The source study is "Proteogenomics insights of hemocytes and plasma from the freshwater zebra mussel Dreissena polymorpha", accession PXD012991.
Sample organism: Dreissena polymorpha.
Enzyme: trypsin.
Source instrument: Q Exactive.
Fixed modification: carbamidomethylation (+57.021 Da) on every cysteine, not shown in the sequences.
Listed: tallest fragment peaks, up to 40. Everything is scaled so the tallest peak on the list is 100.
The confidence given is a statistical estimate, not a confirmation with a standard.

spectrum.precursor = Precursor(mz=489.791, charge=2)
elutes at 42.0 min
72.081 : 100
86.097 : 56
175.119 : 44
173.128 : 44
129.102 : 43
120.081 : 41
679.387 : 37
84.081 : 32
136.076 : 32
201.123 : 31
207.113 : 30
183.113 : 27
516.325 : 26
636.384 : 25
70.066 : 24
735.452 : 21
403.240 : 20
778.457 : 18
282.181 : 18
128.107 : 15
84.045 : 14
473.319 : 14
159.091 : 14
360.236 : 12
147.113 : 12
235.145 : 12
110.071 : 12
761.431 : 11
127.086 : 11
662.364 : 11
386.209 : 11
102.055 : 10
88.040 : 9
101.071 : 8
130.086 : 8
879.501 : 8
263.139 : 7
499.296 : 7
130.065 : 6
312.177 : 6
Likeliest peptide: VTVYLGK[Carbamyl]R
Confidence in the match: 0.90
Mods: carbamylation on K7 | Molecular formula: C44H75N13O12 | Theoretical neutral mass: 977.5658 Da | Explained intensity: 58% | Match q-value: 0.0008 | From protein: Arrestin C-terminal-like domain-containing protein (DPMN_134151, A0A9D4FWQ1) | Species: Dreissena polymorpha | Precursor neutral mass: 977.567 Da | Residues whose order the peaks leave open: G6-K7
Peak annotations: 175.12 y1, 403.24 y3, 516.33 y4, 679.39 y5, 778.46 y6, 879.50 y7, 201.12 b2, 386.21 y3-NH3, 499.30 y4-NH3, 662.36 y5-NH3, 761.43 y6-NH3, 183.11 b2-H2O, 282.18 b3-H2O, 173.13 a2, 235.15 int VY-CO, 263.14 int VY, 72.08 imm. V, 86.10 imm. L/I, 136.08 imm. Y